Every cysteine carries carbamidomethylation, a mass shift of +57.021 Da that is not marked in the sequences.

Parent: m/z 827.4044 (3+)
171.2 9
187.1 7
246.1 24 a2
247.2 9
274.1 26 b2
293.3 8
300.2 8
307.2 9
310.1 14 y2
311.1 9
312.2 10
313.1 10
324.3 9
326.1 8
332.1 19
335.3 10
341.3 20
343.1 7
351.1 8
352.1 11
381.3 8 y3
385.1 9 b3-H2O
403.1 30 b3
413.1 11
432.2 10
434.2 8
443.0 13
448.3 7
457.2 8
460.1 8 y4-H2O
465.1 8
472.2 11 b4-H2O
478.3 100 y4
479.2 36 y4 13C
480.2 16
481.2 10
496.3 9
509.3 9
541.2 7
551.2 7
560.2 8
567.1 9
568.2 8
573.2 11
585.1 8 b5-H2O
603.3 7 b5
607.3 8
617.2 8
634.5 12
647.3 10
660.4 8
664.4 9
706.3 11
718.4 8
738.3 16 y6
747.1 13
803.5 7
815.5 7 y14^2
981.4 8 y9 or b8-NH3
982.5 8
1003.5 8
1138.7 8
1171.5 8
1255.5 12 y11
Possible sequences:
  SWESLFTFVQNCGVSFLPAYK	high
Modified residues: only the fixed ones; Calculated monoisotopic mass: 2479.1882 Da; Mass error: +1.3 ppm; Matched intensity: 42%; Bonds covered: 9 of 20; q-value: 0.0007; Protein: Oxygen-dependent coproporphyrinogen-III oxidase (hemF, Q116P7); Organism: Trichodesmium erythraeum; Stretches of unproven order: S1-W2, S4-L5, F6-T7, F8-Q10, N11-S15, F16-L17, Y20-K21

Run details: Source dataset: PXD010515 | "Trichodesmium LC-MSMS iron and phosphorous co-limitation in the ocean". Sample: Trichodesmium erythraeum IMS101. Experimental condition: strain: IMS101. The protease used was trypsin. Spectra from Orbitrap Fusion. Low-resolution MS/MS; allow 0.5 m/z on fragment masses.